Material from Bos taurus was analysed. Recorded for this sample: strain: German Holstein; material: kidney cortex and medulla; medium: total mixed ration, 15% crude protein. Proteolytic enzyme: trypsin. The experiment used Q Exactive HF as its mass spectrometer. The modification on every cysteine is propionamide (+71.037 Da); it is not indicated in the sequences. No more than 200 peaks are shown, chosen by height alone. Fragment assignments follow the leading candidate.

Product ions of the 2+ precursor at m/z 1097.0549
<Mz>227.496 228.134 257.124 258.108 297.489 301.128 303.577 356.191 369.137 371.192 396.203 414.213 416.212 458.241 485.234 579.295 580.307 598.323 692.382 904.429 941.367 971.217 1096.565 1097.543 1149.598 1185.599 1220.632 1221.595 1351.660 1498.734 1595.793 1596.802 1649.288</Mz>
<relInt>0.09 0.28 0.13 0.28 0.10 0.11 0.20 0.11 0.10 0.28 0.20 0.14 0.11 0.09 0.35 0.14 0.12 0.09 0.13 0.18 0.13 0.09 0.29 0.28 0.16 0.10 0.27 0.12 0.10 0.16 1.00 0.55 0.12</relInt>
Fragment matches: 579.295 is y5, 692.382 is y6, 1149.598 is y10, 1220.632 is y11, 1351.660 is y12, 1498.734 is y13, 1595.793 is y14, 228.134 is b2, 356.191 is b3, 485.234 is b4, 598.323 is b5, 580.307 is b5-H2O, 257.124 is int(QQ), 258.108 is int(QE), 371.192 is int(QEL), 1596.802 is y14 13C
Best hit: VQQELPFMATENIIMAMVK 0.99
Modifications: none | Molecular formula: C97H161N23O28S3 | Calculated monoisotopic mass: 2192.1044 Da | Precursor error: -4.2 ppm | Backbone bonds with an ion: 10 of 18 | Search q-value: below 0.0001 | Protein's organism: Bos taurus | Measured neutral mass: 2192.095 Da | Order taken from the database: V1-Q2, T10-I13, M15-K19